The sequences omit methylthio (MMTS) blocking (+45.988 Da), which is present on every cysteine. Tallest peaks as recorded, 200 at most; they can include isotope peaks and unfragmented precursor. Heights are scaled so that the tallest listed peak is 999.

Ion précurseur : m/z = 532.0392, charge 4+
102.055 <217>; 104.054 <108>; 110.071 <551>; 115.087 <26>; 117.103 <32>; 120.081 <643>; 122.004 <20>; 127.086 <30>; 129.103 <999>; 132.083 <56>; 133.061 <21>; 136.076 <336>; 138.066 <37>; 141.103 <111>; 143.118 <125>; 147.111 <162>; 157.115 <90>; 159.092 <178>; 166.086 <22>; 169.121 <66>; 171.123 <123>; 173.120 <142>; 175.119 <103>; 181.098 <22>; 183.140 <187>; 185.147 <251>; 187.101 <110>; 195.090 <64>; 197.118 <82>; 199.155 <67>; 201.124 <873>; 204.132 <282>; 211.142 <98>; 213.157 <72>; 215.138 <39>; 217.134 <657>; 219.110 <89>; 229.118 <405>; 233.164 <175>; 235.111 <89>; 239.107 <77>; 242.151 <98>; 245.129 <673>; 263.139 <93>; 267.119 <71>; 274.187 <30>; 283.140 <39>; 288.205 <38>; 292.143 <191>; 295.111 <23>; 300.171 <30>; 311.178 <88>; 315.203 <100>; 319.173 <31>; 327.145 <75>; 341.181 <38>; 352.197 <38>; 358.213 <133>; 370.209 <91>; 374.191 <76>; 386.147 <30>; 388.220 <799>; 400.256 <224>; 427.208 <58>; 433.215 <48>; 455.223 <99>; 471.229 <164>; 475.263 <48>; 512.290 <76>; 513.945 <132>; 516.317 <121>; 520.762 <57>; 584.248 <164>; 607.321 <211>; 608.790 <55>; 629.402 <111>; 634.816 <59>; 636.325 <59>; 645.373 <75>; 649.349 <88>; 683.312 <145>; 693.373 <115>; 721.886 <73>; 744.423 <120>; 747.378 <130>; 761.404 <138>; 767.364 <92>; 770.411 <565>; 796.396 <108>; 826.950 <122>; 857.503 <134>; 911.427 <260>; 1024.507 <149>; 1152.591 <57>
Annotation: [(129.103, "y_1-H2O"), (201.124, "a_2"), (388.220, "y_4"), (245.129, "PF internal"), (217.134, "PF-CO internal"), (120.081, "F immonium"), (770.411, "y_14²⁺"), (110.071, "H immonium"), (229.118, "b_2"), (136.076, "Y immonium"), (204.132, "y_2"), (102.055, "E immonium"), (584.248, "PGHYE internal"), (147.111, "y_1"), (683.312, "PGHYEV internal"), (761.404, "y_14-H2O²⁺"), (857.503, "y_8"), (358.213, "PFL internal"), (513.945, "y_14³⁺"), (826.950, "y_15²⁺"), (516.317, "y_5"), (744.423, "y_7"), (693.373, "y_12²⁺"), (629.402, "y_6"), (796.396, "b_14-H2O²⁺"), (315.203, "y_6²⁺"), (455.223, "b_4-H2O"), (211.142, "LP internal"), (370.209, "y_4-H2O"), (649.349, "PFLPGH internal"), (721.886, "y_13²⁺"), (634.816, "b_11²⁺"), (520.762, "b_9²⁺")]
Best candidate: VEPFLPGHYEVLDLKPSGK (confidence 0.99)
Modifications: none
Calculated monoisotopic mass: 2124.1255 Da
Precursor mass error: +1.0 ppm
Backbone bonds with an ion: 13 of 18
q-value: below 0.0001
Protein match: Asparagine synthetase [glutamine-hydrolyzing] (ASNS, Q5ZJU3)
Location: 177-195
Precursor neutral mass: 2124.128 Da

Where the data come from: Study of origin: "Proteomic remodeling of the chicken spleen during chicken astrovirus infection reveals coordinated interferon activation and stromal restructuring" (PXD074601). The sample analysed here came from Gallus gallus. Recorded for this sample: strain: specific-pathogen-free White Leghorn; material: spleen; time: 4 days post-infection. Digested with trypsin. Which instrument? Q Exactive.